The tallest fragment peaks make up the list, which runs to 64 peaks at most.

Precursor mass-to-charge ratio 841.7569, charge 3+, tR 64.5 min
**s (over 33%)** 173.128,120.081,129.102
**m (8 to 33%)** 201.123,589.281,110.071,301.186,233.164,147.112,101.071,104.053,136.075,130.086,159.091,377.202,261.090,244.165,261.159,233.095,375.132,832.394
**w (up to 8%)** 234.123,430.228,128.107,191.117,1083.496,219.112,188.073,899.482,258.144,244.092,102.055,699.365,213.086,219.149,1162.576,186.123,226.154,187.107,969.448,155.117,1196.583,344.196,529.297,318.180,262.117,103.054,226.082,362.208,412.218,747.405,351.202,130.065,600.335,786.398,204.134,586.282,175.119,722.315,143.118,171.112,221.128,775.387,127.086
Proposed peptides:
1) TVGGKEDVIWELLNHAQEH[Oxidation]FGK - 0.70
Observed mass: 2522.249 Da
Fragment annotation: 147.112 y1, 204.134 y2, 351.202 y3, 832.394 y7, 969.448 y8, 1083.496 y9, 1196.583 y10, 201.123 b2, 258.144 b3, 786.398 b8, 899.482 b9, 129.102 y1-H2O, 130.086 y1-NH3, 186.123 y2-H2O, 187.107 y2-NH3, 173.128 a2, 101.071 Imm-Q, 102.055 Imm-E, 110.071 Imm-H, 120.081 Imm-F, 159.091 Imm-W

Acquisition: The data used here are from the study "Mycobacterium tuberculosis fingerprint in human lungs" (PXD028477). The study's record names Homo sapiens and Mycobacterium tuberculosis H37Rv. Proof-of-concept study testing whether pulmonary tuberculosis can be diagnosed from exhaled breath condensate (EBC) by detecting Mycobacterium tuberculosis lipids, lipoarabinomannan and proteins. Label-free proteomics compared individual EBCs from smear-positive adult TB patients and culture- or smear-positive children with healthy adults, healthy children and adults with bacterial pneumonia, and followed some children during anti-TB treatment. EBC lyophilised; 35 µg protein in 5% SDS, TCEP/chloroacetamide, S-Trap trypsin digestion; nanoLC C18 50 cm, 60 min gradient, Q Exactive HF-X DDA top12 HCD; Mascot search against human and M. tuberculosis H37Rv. The sample: material: exhaled breath condensate; extract: total protein, trypsin digest. Enzyme used for proteolysis: trypsin. The experiment used Q Exactive HF-X as its mass spectrometer.